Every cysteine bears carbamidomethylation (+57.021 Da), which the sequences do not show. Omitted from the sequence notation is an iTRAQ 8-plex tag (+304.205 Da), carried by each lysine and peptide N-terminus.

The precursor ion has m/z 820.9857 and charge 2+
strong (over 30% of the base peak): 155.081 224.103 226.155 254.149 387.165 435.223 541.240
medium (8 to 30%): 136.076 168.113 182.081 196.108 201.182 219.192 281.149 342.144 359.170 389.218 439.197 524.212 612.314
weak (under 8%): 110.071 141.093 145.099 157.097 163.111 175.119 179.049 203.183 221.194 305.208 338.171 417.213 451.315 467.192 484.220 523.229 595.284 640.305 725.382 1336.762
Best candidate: TSVVEEQLK (prob. 60%); alternatively REDLAARRPPR (prob. 10%); alternatively other (prob. 30%)
Labelled peaks, assuming the first: y1+ at 451.315

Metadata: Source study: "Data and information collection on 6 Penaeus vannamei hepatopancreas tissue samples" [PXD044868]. The origin of the sample is Penaeus vannamei. Recorded for this sample: material: hepatopancreas; treatment: white spot syndrome virus infection; time: 12 h post infection. Proteins were subjected to digestion with trypsin. The instrument was Q Exactive HF.